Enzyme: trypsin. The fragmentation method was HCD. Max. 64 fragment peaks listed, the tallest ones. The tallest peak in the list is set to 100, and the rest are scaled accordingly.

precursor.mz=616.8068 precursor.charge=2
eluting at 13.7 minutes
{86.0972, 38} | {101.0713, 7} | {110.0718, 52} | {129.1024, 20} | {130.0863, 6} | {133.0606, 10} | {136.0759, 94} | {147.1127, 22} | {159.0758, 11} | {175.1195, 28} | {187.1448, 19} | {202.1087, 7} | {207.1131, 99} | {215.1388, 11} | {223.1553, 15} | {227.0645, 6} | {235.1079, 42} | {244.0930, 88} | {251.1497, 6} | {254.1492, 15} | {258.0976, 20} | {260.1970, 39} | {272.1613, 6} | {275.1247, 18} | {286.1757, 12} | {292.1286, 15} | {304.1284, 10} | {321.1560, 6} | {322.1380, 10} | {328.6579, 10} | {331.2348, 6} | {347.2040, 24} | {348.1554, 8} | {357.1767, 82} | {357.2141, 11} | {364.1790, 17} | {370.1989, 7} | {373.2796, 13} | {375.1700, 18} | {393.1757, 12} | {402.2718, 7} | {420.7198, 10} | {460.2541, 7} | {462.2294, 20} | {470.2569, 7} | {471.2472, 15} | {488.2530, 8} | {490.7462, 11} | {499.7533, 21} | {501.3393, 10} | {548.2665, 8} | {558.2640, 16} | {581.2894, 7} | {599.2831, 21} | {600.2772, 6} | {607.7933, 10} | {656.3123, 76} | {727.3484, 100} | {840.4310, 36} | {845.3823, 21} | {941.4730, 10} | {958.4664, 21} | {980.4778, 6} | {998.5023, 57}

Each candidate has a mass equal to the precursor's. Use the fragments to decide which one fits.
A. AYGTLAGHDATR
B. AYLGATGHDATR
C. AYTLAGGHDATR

Candidate A. Matched fragment ions of the b and y series: 18 for A, 10 for B and 11 for C.

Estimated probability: 0.99
Matched peaks: 175.1195 y1; 347.2040 y3; 462.2294 y4; 599.2831 y5; 656.3123 y6; 328.6579 y6++; 727.3484 y7; 364.1790 y7++; 840.4310 y8; 420.7198 y8++; 941.4730 y9; 471.2472 y9++; 998.5023 y10; 499.7533 y10++; 581.2894 y11++; 235.1079 b2; 292.1286 b3; 393.1757 b4; 980.4778 y10-H2O; 490.7462 y10-H2O++; 375.1700 b4-H2O; 488.2530 b5-H2O; 207.1131 a2; 607.7933 precursor-H2O++; 159.0758 int. GT; 187.1448 int. TL-CO; 215.1388 int. TL; 254.1492 int. GTL-H2O; 272.1613 int. GTL; 286.1757 int. TLA; 304.1284 int. YGT-H2O; 322.1380 int. YGT; 86.0972 immonium L/I; 110.0718 immonium H; 136.0759 immonium Y